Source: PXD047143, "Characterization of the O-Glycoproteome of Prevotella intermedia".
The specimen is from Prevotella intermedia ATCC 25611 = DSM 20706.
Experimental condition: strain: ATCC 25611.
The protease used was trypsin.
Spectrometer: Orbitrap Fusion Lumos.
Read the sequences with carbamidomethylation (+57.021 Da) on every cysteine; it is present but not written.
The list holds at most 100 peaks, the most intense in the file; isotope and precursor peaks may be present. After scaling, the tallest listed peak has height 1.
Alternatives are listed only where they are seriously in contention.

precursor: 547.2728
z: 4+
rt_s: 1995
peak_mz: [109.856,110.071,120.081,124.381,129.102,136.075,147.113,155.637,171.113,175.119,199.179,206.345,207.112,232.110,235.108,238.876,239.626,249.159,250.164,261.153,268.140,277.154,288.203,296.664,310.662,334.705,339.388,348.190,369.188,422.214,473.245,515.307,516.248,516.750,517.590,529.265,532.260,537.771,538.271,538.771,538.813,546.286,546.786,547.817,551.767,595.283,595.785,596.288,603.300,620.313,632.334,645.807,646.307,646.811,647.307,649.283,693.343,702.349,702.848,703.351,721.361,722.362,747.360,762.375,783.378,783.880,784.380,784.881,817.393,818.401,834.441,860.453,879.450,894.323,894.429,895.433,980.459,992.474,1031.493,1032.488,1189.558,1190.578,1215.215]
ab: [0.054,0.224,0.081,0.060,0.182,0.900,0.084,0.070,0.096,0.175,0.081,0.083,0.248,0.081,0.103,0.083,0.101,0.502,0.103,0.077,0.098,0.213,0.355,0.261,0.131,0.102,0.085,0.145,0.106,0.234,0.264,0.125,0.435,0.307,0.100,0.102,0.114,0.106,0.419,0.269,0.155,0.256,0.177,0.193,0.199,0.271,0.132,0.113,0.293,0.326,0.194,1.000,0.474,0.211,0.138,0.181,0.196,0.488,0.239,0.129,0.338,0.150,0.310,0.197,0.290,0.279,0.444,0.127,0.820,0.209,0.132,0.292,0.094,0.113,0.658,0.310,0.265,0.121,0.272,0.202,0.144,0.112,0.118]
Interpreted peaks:
| m/z | ion |
|---|---|
| 110.071 | imm. H |
| 120.081 | imm. F |
| 136.075 | imm. Y |
| 171.113 | b(2) |
| 175.119 | y(1) |
| 249.159 | int(YL-CO) |
| 250.164 | int(YL-CO) 13C |
| 277.154 | int(YL) |
| 288.203 | y(2) |
| 310.662 | b(6)++ |
| 422.214 | b(4) |
| 516.248 | y(8)++ |
| 516.750 | y(8)++ 13C |
| 551.767 | y(9)++ |
| 595.283 | y(10)++ |
| 595.785 | y(10)++ 13C |
| 596.288 | y(10)++ 13C2 |
| 620.313 | b(6) |
| 632.334 | y(5) |
| 645.807 | y(11)++ |
| 646.307 | y(11)++ 13C |
| 646.811 | y(11)++ 13C2 |
| 647.307 | y(11)++ 13C3 |
| 693.343 | y(12)-H2O++ |
| 702.349 | y(12)++ |
| 702.848 | y(12)++ 13C |
| 703.351 | y(12)++ 13C2 |
| 747.360 | y(6) |
| 783.378 | b(7) |
| 894.429 | y(7) |
| 895.433 | y(7) 13C |
| 1031.493 | y(8) |
| 1032.488 | y(8) 13C |
| 1189.558 | y(10) |
Possible peptides:
* LGHNPTYLTSAHFDTNEIR	0.99
PTMs: none | Backbone bonds with an ion: 13 of 18 | Stretches of unproven order: L1-G2, H3-N4, P5-T6, T15-E17